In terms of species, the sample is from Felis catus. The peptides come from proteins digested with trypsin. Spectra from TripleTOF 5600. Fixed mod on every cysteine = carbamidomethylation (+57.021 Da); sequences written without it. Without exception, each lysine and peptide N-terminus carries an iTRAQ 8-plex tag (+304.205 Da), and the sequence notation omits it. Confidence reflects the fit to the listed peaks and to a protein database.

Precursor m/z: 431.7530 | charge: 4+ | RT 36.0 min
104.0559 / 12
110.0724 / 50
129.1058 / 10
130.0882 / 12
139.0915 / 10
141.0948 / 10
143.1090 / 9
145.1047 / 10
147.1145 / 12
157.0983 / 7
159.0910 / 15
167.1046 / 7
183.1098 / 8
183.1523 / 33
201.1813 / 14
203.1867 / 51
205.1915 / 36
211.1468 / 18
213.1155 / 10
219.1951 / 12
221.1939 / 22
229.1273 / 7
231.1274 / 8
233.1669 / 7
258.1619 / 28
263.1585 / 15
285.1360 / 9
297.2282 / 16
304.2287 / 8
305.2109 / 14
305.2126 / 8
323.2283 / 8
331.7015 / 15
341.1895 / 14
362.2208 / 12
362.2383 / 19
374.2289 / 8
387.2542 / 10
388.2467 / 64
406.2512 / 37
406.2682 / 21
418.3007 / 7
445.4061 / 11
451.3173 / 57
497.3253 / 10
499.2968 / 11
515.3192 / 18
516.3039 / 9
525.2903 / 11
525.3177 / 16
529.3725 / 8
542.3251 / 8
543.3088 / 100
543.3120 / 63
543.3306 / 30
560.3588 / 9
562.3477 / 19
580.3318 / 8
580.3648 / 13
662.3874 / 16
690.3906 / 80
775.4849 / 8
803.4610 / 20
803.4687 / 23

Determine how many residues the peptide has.
Length: 9 residues.

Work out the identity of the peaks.
451.3173 → y1
580.3648 → y2
406.2682 → b1
543.3120 → b2
690.3906 → b3
803.4687 → b4
562.3477 → y2-18
525.3177 → b2-18
263.1585 → b2-18^2
515.3192 → a2
662.3874 → a3
110.0724 → imm H
305.2126 → tag ion

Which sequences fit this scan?
THFLPLMEK
Match confidence: almost certain

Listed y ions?
y1 and y2.

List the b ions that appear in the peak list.
b1, b2, b3 and b4.